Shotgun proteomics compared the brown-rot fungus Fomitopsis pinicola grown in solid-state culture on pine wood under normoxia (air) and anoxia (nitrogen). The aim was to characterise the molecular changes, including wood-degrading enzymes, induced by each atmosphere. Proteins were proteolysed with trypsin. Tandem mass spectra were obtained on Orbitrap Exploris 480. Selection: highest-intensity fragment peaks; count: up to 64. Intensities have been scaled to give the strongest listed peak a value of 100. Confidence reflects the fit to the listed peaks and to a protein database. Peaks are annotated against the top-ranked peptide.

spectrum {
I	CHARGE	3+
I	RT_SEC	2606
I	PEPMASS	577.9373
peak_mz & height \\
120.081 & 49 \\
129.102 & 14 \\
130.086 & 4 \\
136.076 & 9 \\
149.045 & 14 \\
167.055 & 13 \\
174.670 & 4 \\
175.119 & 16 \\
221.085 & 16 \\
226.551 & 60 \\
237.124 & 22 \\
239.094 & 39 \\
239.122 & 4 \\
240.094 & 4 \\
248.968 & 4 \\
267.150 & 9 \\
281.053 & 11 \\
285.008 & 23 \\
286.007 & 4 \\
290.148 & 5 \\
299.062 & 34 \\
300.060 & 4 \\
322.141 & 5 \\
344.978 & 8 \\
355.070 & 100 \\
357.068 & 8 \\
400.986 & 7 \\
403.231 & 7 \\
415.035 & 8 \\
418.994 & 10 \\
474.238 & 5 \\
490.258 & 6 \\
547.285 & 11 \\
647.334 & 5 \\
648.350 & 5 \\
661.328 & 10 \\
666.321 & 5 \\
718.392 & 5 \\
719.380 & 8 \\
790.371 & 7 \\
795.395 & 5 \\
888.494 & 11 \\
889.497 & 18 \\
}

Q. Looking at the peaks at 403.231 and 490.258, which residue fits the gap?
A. It works out to 87.027, which fits serine (S) (residue mass 87.032).

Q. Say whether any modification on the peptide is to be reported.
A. Nope.

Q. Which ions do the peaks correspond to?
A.
175.119	y1
290.148	y2
403.231	y3
490.258	y4
547.285	y5
661.328	y6
790.371	y7
666.321	b5
237.124	y4-NH3^2+
267.150	a2
120.081	immonium F

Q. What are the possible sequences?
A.
1. FFKQDFEENGSLDR (0.99)

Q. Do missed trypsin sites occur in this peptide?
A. 1 missed, following K3.